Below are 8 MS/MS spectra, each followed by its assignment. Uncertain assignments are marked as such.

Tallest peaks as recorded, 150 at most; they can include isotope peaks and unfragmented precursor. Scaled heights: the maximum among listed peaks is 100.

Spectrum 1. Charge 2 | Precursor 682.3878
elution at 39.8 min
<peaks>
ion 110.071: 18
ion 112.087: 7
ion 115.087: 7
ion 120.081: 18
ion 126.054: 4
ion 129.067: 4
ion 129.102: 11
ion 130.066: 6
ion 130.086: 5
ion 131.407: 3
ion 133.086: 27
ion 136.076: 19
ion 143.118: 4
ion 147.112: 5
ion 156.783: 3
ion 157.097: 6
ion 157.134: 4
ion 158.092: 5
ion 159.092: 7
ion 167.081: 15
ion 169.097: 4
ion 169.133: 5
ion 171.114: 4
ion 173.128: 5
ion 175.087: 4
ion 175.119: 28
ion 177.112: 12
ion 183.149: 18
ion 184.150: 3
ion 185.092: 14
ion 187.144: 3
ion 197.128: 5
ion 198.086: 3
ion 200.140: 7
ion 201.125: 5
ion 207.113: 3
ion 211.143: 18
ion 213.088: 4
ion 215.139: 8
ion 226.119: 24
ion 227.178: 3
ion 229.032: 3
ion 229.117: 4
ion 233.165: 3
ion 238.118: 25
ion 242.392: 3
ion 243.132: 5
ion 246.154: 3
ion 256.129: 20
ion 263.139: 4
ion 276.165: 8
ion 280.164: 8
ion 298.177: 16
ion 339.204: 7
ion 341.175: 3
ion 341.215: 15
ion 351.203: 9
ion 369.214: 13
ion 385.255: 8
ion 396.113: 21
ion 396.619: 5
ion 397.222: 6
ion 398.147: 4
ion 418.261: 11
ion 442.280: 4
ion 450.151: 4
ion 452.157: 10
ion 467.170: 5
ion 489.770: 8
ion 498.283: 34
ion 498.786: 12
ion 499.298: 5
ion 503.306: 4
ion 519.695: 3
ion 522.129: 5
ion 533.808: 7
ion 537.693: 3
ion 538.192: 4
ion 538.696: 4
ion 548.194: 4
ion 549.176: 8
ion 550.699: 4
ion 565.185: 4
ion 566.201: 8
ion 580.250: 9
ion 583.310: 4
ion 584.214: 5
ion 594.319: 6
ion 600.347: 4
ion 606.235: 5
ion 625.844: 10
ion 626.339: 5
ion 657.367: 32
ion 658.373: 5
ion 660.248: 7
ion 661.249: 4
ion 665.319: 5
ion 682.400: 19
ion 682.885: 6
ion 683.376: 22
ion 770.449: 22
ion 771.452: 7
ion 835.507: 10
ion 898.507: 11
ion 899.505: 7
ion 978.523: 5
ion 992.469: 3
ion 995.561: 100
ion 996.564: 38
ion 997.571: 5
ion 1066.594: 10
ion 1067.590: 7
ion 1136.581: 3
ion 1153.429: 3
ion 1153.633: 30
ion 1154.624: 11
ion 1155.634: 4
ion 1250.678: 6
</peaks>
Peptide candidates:
1. LPSAPQLGTNPLR: confident
PTMs: none
Precursor error: -0.7 ppm
Neutral mass: 1362.761 Da
Termini: one end was not made by the enzyme
Peak assignments:
y9 995.56
y9 13C 996.56
y9++ 498.28
y6 657.37
y11 1153.63
y1 175.12
int PSA-H2O 238.12
int PQ 226.12
y7 770.45
int PSA 256.13
a2 183.15
b2 211.14
b3 298.18
a4 341.22
int PS-H2O 167.08
int PS 185.09
b4 369.21
y9++ 13C 498.79
y8 898.51
y12++ 625.84
y10 1066.59
b4-H2O 351.20
b3-H2O 280.16
y3 385.26
y9-NH3++ 489.77
int PQL 339.20
y10 13C 1067.59
imm R-NH3 112.09
y7 13C 771.45
y8 13C 899.51
y10++ 533.81
b6 594.32
int PS-CO 157.10
y12 1250.68
y9 13C2 997.57
y6 13C 658.37
y1-NH3 158.09
y4 499.30
y9-NH3 978.52
int LG 171.11
int LG-CO 143.12
y5 600.35
y5-NH3 583.31
int AP 169.10
a2 13C 184.15

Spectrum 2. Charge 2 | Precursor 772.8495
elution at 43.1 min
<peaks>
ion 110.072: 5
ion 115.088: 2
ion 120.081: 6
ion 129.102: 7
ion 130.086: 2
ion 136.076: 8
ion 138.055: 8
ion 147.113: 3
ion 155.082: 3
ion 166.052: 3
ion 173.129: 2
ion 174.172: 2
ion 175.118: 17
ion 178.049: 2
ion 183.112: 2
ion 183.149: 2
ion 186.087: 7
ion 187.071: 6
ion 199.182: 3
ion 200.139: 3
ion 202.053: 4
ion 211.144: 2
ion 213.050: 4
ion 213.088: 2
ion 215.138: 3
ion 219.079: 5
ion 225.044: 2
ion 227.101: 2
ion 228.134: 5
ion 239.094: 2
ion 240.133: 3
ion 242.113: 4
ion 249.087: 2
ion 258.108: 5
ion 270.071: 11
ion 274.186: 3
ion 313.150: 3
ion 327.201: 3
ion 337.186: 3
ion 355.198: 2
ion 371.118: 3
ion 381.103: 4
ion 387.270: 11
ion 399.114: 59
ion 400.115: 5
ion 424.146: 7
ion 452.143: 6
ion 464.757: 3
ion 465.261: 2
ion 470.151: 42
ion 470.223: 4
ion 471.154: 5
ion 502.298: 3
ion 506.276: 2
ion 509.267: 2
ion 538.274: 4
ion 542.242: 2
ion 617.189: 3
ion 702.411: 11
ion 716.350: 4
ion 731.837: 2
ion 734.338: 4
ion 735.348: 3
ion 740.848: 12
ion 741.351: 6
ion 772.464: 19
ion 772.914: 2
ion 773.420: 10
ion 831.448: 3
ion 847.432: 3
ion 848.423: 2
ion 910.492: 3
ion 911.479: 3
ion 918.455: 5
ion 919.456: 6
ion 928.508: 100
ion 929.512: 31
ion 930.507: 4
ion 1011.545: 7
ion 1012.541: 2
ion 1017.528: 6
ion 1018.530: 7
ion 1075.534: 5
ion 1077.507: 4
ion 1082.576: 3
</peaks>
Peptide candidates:
1. DN[Ammonia-loss]GEAM[Oxidation]PESLDIVR: leaning
Neutral mass: 1543.684 Da
Peak assignments:
y8 928.51
b4 399.11
b5 470.15
y8 13C 929.51
y1 175.12
prec-CH4SO++ 740.85
b3 270.07
y3 387.27
y6 702.41
y9-CH4SO 1011.55
b5-H2O 452.14
int GE 187.07
prec-CH4SO++ 13C 741.35
y9 1075.53
b5 13C 471.15
int GEA 258.11
int AM[Oxidation] 219.08
b4 13C 400.12
y8 13C2 930.51
b2 213.05
b4-H2O 381.10
y9++ 538.27
y4 502.30
a4 371.12
y2 274.19
y8++ 464.76
y10-CH4SO 1082.58
b6 617.19
y8-H2O 910.49
y7 831.45
y8-NH3 911.48
int PE 227.10
y9-CH4SO 13C 1012.54
int PESLD 542.24
y9-CH4SO++ 506.28
y8++ 13C 465.26

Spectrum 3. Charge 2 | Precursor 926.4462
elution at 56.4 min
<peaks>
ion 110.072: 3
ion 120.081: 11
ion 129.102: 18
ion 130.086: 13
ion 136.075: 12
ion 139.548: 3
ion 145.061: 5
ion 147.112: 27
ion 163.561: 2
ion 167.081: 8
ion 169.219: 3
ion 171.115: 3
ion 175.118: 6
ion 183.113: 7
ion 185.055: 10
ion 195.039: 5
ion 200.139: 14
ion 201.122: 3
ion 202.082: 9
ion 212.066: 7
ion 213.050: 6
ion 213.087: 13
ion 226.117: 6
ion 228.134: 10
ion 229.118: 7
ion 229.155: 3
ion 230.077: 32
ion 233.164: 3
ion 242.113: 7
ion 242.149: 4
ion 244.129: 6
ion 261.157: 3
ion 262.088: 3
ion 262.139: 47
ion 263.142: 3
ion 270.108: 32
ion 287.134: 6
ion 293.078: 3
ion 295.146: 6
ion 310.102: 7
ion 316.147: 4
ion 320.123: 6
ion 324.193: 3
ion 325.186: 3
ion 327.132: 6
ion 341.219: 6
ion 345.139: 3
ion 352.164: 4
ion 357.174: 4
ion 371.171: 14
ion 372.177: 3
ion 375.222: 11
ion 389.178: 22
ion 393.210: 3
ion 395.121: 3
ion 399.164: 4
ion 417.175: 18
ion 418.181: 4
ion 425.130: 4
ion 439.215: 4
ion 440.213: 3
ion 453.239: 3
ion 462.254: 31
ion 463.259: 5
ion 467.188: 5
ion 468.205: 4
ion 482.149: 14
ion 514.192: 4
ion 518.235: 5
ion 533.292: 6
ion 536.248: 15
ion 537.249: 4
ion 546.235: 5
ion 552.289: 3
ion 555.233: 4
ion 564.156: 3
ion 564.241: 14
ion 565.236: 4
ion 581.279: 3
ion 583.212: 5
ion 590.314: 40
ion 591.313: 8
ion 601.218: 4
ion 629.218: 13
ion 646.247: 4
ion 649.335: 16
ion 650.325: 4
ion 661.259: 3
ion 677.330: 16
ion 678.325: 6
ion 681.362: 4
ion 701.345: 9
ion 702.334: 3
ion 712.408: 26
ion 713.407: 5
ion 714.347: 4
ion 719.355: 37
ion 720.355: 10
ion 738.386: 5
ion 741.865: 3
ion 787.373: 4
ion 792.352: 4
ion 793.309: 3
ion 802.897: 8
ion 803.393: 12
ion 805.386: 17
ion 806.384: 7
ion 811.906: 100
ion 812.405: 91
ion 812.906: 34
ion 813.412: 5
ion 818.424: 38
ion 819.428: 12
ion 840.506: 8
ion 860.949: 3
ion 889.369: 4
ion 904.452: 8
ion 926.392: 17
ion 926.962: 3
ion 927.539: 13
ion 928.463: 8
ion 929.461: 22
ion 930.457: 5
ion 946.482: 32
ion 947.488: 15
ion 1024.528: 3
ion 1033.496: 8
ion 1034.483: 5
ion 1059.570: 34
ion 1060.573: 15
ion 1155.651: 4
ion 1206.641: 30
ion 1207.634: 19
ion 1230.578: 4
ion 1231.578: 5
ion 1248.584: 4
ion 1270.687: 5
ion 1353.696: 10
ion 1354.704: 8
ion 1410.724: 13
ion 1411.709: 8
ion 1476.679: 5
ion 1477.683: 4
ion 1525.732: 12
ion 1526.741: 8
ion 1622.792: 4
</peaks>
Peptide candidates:
1. DNPN[Deamidated]GFFLQVEGASIDK: fairly confident
PTMs: deamidation on N4
Precursor error: +5.0 ppm
Neutral mass: 1850.878 Da
Peak assignments:
y15++ 811.91
y15++ 13C 812.41
y2 262.14
y6 590.31
y8 818.42
y7 719.36
y10 1059.57
y15++ 13C2 812.91
int PN[Deamidated]G 270.11
b2 230.08
y9 946.48
y4 462.25
y11 1206.64
y1 147.11
y9-NH3 929.46
y11 13C 1207.63
y1-H2O 129.10
int PN[Deamidated]GF 417.18
int PN[Deamidated]GFFL 677.33
y10 13C 1060.57
y9 13C 947.49
int PN[Deamidated]GFF 564.24
int QV-CO 200.14
b5-NH3 482.15
y1-NH3 130.09
y13 1410.72
int PN[Deamidated] 213.09
b6-NH3 629.22
y15-NH3++ 803.39
y8 13C 819.43
imm F 120.08
y3 375.22
y7 13C 720.36
y12 1353.70
int QV 228.13
y7-H2O 701.35
a2 202.08
y9-H2O 928.46
y15-H2O++ 802.90
y12 13C 1354.70
y6 13C 591.31
b3-NH3 310.10
int VE 229.12
int SI-H2O 183.11
b2-H2O 212.07
b3 327.13
b2-NH3 213.05
y2-H2O 244.13
int N[Deamidated]GF 320.12
y5 533.29
int FF 295.15
int LQV 341.22
y15++ 13C3 813.41
y4 13C 463.26
y9-NH3 13C 930.46
b6 646.25
int PN[Deamidated]GF 13C 418.18
int LQ 242.15
int GFF 352.16
y15 1622.79
b8-NH3 889.37
b4-NH3 425.13
int QVE 357.17
int SID 316.15
y2 13C 263.14
y7-NH3 702.33
b7 793.31
int SI 201.12
int EGAS 345.14
int FL 261.16
int FL-CO 233.16

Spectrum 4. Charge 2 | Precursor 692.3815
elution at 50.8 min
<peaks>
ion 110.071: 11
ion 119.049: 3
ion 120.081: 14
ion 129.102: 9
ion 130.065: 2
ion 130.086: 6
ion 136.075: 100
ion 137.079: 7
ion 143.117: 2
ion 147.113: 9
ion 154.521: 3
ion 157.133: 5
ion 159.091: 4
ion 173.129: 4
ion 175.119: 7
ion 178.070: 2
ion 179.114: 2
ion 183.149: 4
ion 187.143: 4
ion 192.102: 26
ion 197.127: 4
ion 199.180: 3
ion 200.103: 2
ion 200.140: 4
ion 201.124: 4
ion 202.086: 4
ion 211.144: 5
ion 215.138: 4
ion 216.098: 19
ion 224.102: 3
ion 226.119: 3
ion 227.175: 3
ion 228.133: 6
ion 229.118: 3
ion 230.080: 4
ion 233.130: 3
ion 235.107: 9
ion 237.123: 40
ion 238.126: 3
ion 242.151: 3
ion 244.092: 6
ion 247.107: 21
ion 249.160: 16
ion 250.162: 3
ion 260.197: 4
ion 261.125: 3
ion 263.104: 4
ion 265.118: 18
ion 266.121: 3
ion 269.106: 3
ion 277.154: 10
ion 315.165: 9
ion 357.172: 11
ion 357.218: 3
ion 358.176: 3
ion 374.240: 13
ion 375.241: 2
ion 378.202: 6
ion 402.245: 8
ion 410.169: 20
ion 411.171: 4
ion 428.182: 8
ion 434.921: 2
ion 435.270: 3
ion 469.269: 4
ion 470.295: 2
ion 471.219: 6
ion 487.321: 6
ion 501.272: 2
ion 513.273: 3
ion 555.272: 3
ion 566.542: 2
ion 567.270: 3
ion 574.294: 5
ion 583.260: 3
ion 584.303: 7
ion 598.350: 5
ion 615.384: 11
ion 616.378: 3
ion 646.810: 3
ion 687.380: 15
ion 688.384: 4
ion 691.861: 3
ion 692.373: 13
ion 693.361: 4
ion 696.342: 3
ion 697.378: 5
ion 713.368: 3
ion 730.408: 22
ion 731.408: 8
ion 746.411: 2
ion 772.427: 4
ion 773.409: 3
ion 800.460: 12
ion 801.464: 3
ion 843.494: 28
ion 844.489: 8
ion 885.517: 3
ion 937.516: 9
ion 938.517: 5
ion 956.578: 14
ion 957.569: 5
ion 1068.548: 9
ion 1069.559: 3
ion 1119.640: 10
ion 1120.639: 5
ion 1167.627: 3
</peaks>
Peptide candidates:
1. YTYLIN[Deamidated]QLNIK: confident
PTMs: deamidation on N6
Precursor error: +2.8 ppm
Neutral mass: 1382.748 Da
Peak assignments:
imm Y 136.08
a2 237.12
y7 843.49
y6 730.41
b2-H2O 247.11
b3-H2O 410.17
int N[Deamidated]Q-CO 216.10
b2 265.12
int YL-CO 249.16
y8 956.58
y3 374.24
y5 615.38
y9 1119.64
int YL 277.15
y1 147.11
y1-H2O 129.10
y7 13C 844.49
b3 428.18
y6 13C 731.41
imm Y 13C 137.08
int N[Deamidated]Q 244.09
int N[Deamidated]QLN 471.22
int LN 228.13
int TYL 378.20
y4 487.32
y1-NH3 130.09
y5-NH3 598.35
y9 13C 1120.64
int LN-CO 200.14
y2 260.20
int IN[Deamidated]-CO 201.12
b3-H2O 13C 411.17
int QL 242.15
int LI 227.18
a2 13C 238.13
b2 13C 266.12
int LI-CO 199.18
int IN[Deamidated] 229.12
int YL-CO 13C 250.16
y3 13C 375.24
y4-NH3 470.30

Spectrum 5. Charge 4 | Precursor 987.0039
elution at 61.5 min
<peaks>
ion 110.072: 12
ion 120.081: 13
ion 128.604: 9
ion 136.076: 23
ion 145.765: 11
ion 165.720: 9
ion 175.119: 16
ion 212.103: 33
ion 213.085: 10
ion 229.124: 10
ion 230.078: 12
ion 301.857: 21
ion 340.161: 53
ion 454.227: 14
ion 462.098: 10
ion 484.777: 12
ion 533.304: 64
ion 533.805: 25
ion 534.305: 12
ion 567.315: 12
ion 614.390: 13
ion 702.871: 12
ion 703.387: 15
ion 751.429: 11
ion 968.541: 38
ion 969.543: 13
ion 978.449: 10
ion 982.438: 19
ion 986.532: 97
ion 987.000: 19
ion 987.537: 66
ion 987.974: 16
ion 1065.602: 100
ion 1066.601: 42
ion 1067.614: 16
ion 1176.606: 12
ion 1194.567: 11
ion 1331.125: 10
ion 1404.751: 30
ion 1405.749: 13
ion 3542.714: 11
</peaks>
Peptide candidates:
1. IAPDLQLPFEPTHENM[Oxidation]ADLNLYPNQPPEQLAAALR picked at isotope +2: tentative
Neutral mass: 3943.986 Da (M+2 peak)
Peak assignments:
y10 1065.60
y10++ 533.30
int PNQ 340.16
y10 13C 1066.60
y9 968.54
int PN 212.10
y13 1404.75
y10++ 13C 533.81
imm Y 136.08
y1 175.12
y10 13C2 1067.61
int PDLQ 454.23
y9 13C 969.54
y13 13C 1405.75
y6 614.39
imm F 120.08
imm H 110.07
y13++ 702.87
y10++ 13C2 534.31
y9++ 484.78
b7 751.43
int PD 213.09

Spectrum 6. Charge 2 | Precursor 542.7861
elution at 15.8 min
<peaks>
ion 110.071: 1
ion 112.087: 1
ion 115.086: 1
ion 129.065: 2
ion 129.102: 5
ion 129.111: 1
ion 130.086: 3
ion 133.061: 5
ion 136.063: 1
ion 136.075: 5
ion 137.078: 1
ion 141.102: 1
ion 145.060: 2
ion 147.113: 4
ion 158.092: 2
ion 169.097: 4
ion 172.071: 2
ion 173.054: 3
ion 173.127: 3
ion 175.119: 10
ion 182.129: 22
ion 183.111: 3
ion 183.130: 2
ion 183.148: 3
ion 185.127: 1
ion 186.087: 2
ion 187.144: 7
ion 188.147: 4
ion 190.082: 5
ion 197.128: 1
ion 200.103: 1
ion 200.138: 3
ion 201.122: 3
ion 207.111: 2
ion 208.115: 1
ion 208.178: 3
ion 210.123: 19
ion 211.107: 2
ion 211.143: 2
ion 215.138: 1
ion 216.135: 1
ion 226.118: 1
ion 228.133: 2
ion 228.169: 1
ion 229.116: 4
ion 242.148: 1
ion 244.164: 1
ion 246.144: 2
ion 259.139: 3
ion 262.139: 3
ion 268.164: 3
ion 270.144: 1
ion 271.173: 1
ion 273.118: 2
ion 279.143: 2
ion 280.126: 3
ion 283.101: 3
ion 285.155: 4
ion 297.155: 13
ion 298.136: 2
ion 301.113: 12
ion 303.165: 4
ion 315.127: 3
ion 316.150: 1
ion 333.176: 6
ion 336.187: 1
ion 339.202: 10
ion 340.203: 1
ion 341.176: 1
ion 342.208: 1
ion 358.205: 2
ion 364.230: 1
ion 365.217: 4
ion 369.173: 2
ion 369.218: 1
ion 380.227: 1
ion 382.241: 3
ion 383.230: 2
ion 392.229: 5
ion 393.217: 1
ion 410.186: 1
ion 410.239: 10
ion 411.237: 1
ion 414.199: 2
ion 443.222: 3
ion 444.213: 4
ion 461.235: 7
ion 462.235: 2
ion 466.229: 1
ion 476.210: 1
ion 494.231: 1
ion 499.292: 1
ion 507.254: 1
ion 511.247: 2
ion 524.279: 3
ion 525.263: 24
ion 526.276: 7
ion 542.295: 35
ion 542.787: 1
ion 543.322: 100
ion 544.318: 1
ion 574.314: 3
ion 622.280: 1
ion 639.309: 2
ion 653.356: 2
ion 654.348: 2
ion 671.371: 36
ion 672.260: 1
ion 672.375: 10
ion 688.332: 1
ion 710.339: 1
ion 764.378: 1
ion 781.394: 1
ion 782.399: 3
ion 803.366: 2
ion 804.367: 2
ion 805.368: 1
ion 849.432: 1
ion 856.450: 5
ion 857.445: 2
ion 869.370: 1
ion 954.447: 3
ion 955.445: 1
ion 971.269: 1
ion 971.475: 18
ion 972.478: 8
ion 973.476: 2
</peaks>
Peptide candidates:
1. IN[Deamidated]GQPLQADK: confident
PTMs: deamidation on N2
Precursor error: +1.5 ppm
Neutral mass: 1083.558 Da
Peak assignments:
y6 671.37
int PLQAD 525.26
y9 971.48
int N[Deamidated]GQ 301.11
y6 13C 672.38
int PLQA 410.24
int QPL 339.20
y9 13C 972.48
y4 461.24
y3 333.18
y8 856.45
y1-H2O 129.10
y1 147.11
b2 229.12
y4-NH3 444.21
a2 201.12
y4-H2O 443.22
y1-NH3 130.09
y2 262.14
y9-NH3 954.45
y5 574.31
y7-NH3 782.40
int QAD 315.13
b5 511.25
y9 13C2 973.48
y8 13C 857.45
y6-NH3 654.35
y6-H2O 653.36
y4 13C 462.24
b4 414.20
b2-H2O 211.11
y9-NH3 13C 955.45
int QPL 13C 340.20
b5-NH3 494.23
y6++ 336.19
y3-NH3 316.15

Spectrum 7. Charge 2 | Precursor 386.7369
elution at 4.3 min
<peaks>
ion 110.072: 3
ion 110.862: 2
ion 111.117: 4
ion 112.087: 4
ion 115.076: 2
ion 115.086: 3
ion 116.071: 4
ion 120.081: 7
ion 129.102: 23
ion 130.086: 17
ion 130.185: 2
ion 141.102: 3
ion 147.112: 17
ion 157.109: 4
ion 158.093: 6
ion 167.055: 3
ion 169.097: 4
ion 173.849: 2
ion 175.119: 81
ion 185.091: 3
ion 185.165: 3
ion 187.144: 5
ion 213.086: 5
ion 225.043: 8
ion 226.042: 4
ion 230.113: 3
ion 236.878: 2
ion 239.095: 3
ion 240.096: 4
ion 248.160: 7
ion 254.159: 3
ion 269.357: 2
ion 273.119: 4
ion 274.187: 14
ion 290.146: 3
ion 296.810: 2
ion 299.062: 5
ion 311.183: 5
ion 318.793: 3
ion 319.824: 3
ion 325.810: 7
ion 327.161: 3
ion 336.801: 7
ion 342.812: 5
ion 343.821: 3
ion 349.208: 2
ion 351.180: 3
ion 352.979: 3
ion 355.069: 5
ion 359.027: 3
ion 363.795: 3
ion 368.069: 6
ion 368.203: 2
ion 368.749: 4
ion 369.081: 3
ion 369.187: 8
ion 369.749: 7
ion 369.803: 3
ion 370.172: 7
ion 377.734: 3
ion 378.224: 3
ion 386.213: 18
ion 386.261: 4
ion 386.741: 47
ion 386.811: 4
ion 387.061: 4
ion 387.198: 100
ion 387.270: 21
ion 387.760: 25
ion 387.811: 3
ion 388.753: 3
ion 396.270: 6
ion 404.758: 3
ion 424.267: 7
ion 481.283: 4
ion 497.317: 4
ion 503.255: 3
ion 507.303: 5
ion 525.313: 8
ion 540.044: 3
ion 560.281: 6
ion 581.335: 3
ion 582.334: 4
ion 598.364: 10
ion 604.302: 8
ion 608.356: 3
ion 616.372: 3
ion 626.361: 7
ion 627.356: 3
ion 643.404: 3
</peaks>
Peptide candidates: unassigned
Neutral mass: 771.459 Da

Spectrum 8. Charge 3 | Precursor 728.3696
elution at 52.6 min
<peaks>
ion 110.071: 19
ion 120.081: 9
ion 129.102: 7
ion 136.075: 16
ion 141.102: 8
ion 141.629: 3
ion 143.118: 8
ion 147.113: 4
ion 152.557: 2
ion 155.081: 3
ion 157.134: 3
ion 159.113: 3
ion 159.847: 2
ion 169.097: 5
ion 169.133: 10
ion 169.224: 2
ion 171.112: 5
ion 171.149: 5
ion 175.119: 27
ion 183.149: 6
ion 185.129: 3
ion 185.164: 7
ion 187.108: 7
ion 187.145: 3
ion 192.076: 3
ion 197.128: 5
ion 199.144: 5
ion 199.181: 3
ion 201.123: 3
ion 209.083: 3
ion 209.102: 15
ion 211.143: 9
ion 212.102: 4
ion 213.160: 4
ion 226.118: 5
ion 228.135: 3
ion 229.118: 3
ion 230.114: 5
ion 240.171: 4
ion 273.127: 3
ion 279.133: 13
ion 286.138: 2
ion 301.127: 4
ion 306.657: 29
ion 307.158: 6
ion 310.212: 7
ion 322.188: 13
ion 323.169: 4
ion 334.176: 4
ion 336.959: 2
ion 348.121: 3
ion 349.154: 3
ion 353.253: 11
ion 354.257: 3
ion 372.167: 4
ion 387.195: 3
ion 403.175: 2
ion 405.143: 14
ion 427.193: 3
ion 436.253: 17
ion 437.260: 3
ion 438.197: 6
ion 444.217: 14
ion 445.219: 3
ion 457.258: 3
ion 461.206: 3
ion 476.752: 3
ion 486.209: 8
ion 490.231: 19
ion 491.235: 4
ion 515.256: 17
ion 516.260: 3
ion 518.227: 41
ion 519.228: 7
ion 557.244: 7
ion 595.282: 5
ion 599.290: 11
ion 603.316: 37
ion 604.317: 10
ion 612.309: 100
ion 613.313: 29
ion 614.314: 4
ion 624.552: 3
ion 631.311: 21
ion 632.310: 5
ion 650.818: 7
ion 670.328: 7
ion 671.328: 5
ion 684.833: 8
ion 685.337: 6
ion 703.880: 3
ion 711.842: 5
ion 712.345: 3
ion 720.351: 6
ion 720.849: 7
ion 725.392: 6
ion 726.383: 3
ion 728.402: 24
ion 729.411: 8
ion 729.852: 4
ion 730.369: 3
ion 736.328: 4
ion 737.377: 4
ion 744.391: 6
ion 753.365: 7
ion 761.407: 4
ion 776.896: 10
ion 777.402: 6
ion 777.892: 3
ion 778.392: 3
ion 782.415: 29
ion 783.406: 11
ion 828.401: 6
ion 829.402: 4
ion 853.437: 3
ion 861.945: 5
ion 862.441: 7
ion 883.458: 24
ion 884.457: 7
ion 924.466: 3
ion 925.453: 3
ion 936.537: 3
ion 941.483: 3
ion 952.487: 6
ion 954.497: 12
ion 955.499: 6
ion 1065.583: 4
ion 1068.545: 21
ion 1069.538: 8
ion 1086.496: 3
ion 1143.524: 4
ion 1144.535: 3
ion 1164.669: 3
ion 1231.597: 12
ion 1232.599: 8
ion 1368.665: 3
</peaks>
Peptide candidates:
1. IPVC[Trioxidation]GIIAHYNATGLPAGPDR: fairly confident
PTMs: trioxidation on C4
Precursor error: +1.3 ppm
Neutral mass: 2182.087 Da
Peak assignments:
y6 612.31
b5 518.23
a6 603.32
y6++ 306.66
y6 13C 613.31
y8 782.42
y1 175.12
y9 883.46
b6 631.31
y11 1068.55
imm H 110.07
a5 490.23
y5 515.26
imm Y 136.08
int AH 209.10
y4 444.22
int PVC[Trioxidation]G 405.14
int IAH 322.19
y12 1231.60
y10 954.50
y15++ 776.90
int PV-CO 169.13
a6 13C 604.32
b2 211.14
int PA-CO 141.10
int AHYN 486.21
y12 13C 1232.60
int GI-CO 143.12
y13++ 684.83
b12++ 650.82
b5 13C 519.23
y17++ 13C 862.44
b14-H2O++ 720.85
y9 13C 884.46
b3 310.21
y14++ 720.35
y10 13C 955.50
y7 725.39
b9 952.49
b7 744.39
y15++ 13C 777.40
y6++ 13C 307.16
y13++ 13C 685.34
a2 183.15
int PAGPD 438.20
int PV 197.13
y6-NH3 595.28
int GI 171.11
int PAG 226.12
int ATG 230.11
b6 13C 632.31
y17++ 861.95
y14-NH3++ 711.84
int PA 169.10
int HY 301.13
int AHY 372.17
int ATG-H2O 212.10
a5 13C 491.24
y6 13C2 614.31
int PAGP 323.17
int IA 185.13
y4-NH3 427.19
y17-NH3++ 853.44
y13 1368.67
int GP 155.08
y14-NH3++ 13C 712.35
y3 387.20
int IA-CO 157.13
b4 461.21
y5 13C 516.26
b7-H2O 726.38
y4 13C 445.22
b9++ 476.75
int PVC[Trioxidation] 348.12

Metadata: Protease used: trypsin. Fragment spectra were generated by HCD and measured on Q Exactive.